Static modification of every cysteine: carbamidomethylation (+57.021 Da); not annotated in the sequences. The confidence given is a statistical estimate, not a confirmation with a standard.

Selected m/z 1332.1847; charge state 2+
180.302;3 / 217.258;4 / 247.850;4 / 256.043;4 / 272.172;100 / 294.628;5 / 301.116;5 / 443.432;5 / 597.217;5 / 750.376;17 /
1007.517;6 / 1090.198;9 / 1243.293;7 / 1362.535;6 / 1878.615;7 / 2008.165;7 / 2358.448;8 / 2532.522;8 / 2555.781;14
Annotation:
y(2): 272.172
y(6): 750.376
y(9): 1007.517
Proposed sequence: VLAAGGLGQGSSSGQSSVLSGISLYDPR - about even, 60%
Neutral mass: 2662.355 Da

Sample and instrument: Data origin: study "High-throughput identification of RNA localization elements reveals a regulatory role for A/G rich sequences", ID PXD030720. The sample was obtained from Mus musculus. Experimental condition: material: RNA pull-down eluate from differentiated neuronal cell lysate; extract: desthiobiotinylated RNA affinity purification. The protease used was trypsin. Note that the instrument was Q Exactive HF. Fragment m/z values are singly charged equivalents where a charge could be assigned, and as recorded otherwise.